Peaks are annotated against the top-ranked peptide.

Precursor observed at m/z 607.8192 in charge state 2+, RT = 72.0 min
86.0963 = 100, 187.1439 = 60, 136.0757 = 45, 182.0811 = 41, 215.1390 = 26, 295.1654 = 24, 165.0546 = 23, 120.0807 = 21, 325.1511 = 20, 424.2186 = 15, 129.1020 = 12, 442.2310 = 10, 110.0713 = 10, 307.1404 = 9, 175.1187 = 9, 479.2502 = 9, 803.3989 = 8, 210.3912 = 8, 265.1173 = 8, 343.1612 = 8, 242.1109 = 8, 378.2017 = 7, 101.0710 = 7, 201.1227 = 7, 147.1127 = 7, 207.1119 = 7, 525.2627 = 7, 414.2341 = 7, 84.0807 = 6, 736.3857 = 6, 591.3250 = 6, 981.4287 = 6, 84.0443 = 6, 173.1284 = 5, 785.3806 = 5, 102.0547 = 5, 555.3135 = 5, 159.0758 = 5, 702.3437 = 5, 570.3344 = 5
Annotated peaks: Imm-L/I at 86.10, Imm-Y at 136.08, int. TV-CO at 173.13, y1+ at 182.08, a2+ at 187.14, int. TV at 201.12, b2+ at 215.14, int. YT at 265.12, y2+ at 295.17, int. TPGS at 343.16, b3+ at 378.20, int. PGSTV at 442.23, b4+ at 479.25, int. PGSTVL at 555.31, b7-H2O+ at 702.34, y7+ at 736.39, b8-H2O+ at 803.40
ID: TIYTPGSTVLY
Certainty: 99%
Monoisotopic mass: 1213.6231 Da
Explained intensity: 64%
Bonds covered: 5 of 10
Measured neutral mass: 1213.624 Da
Specificity: one end was not made by the enzyme
Order not shown by the fragments: T1-I2, P5-V9

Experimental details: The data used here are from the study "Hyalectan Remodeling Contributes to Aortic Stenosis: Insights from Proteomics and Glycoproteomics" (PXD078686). The biological material was derived from Homo sapiens. Digested with trypsin. Setup: Q Exactive HF, HCD.